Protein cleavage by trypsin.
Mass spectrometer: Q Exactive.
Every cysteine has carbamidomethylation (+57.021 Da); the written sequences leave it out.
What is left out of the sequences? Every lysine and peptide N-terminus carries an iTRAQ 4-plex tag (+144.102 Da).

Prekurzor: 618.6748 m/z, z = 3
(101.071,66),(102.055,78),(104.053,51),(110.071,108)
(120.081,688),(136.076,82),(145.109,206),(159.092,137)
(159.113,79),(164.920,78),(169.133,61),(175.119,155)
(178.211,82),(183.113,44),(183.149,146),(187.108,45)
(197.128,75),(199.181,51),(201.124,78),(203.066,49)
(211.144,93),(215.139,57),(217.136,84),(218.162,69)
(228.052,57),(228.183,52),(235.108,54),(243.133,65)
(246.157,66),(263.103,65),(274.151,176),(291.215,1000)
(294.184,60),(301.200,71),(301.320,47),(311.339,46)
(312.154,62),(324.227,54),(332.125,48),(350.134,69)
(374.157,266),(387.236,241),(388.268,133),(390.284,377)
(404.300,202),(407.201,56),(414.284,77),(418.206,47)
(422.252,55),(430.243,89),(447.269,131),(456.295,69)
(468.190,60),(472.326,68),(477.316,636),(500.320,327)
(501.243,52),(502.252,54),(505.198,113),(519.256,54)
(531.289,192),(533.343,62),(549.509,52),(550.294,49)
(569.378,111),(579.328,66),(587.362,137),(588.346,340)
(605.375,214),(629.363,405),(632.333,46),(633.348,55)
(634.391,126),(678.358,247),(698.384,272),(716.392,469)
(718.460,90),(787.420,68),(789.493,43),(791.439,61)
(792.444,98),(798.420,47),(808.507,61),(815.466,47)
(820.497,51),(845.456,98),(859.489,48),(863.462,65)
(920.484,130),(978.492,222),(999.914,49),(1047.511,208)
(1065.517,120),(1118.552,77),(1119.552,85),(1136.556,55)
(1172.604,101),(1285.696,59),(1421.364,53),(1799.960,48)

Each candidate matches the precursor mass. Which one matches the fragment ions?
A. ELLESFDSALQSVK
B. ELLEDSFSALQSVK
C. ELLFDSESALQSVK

Candidate A. Matched b and y ions stand at 15 for A, 13 for B and 12 for C.

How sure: 99%
Identified fragments: immonium Q at 101.071, immonium E at 102.055, immonium F at 120.081, intact tag at 145.109, int. SV-28 at 159.113, int. SV at 187.108, int. DS at 203.066, int. LE-28 at 215.139, int. SF at 235.108, int. LE at 243.133, a1 at 246.157, int. FD at 263.103, b1 at 274.151, y1 at 291.215, y4-18^2 at 294.184, int. SFD-18 at 332.125, int. SFD at 350.134, b2 at 387.236, y2 at 390.284, a3 at 472.326, y3 at 477.316, b3 at 500.320, y4-18 at 587.362, y4-17 at 588.346, y4 at 605.375, b4 at 629.363, b5-18 at 698.384, b5 at 716.392, y5 at 718.460, y6 at 789.493, b6-18 at 845.456, b6 at 863.462, b7 at 978.492, b8-18 at 1047.511, b8 at 1065.517, b9-18 at 1118.552, b9-18 13C at 1119.552, b9 at 1136.556